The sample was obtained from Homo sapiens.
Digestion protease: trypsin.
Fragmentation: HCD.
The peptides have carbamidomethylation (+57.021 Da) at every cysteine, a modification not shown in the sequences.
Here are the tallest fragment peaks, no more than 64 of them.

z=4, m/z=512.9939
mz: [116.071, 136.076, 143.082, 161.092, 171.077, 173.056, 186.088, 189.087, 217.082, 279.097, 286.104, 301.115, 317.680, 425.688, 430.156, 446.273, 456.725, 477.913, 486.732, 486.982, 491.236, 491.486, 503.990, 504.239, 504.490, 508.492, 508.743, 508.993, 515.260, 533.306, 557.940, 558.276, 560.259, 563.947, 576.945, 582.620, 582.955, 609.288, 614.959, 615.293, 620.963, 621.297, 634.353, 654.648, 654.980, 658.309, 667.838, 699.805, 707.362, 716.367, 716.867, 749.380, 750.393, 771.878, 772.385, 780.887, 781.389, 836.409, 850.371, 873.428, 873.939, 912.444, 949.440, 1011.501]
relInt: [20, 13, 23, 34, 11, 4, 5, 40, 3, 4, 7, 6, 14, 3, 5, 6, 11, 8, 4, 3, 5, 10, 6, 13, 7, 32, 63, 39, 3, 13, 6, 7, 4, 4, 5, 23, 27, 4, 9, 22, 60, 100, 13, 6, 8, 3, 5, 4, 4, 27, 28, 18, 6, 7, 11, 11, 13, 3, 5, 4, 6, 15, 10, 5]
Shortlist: {"STDGQEPHSVVYDTSNGKK": "almost certain"}
Modifications: none; Chemical formula: C85H133N25O34; Error: +0.9 ppm; Backbone bonds with an ion: 11 of 18; Protein match: Cordon-bleu protein-like 1 (COBLL1, Q53SF7); Location: 483-501; Taxon: Homo sapiens; Neutral mass: 2047.946 Da; Order not shown by the fragments: G4-Q5, H8-V11, N16-K19
Fragment annotation: immonium Y = 136.076, a(2) = 161.092, b(2)-H2O = 171.077, internal DG = 173.056, internal GQ = 186.088, b(2) = 189.087, internal TD = 217.082, internal YD = 279.097, b(3)-H2O = 286.104, internal DGQ = 301.115, y(6)++ = 317.680, internal DGQE = 430.156, y(4) = 446.273, y(8)++ = 456.725, y(13)+++ = 477.913, y(18)++++ = 491.236, y(18)++++ iso1 = 491.486, p-H2O++++ = 508.492, p-NH3++++ = 508.743, p-NH3++++ iso1 = 508.993, y(5) = 533.306, b(11)-H2O++ = 560.259, y(16)+++ = 582.620, y(16)+++ iso1 = 582.955, y(17)+++ = 620.963, y(17)+++ iso1 = 621.297, y(6) = 634.353, y(18)+++ = 654.648, y(18)+++ iso1 = 654.980, y(12)++ = 667.838, y(13)-H2O++ = 707.362, y(13)++ = 716.367, y(13)++ iso1 = 716.867, y(7) = 749.380, y(14)-H2O++ = 771.878, y(14)-H2O++ iso1 = 772.385, y(14)++ = 780.887, y(14)++ iso1 = 781.389, y(15)-NH3++ = 836.409, b(16)-H2O++ = 850.371, y(16)++ = 873.428, y(8) = 912.444